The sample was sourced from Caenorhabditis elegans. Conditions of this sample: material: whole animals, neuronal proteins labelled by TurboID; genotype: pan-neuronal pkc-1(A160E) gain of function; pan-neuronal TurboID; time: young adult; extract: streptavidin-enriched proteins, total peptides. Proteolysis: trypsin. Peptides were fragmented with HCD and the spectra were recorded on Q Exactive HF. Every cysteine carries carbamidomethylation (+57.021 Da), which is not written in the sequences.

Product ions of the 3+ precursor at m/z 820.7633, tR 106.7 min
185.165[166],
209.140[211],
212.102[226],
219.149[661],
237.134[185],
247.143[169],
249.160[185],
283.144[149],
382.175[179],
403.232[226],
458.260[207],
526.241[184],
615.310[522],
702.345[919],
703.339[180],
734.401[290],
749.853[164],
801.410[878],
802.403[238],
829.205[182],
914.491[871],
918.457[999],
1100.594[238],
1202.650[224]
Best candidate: YIKESIPNWQTSVIVSPDAGGAK (strong, 90%)
Modifications: none
Elemental formula: C111H174N28O35
Monoisotopic mass: 2459.2696 Da
Bond coverage: 7 of 22
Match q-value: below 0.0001
Residues the ladder does not order: Y1-I6, P7-T11, S12-V13, P17-D18, A19-K23
Fragment annotation: 212.102 PN internal | 249.160 a2 | 403.232 y5 | 458.260 IKES internal | 526.241 PNWQ internal | 615.310 y7 | 702.345 y8 | 734.401 b6 | 801.410 y9 | 914.491 y10 | 1100.594 y12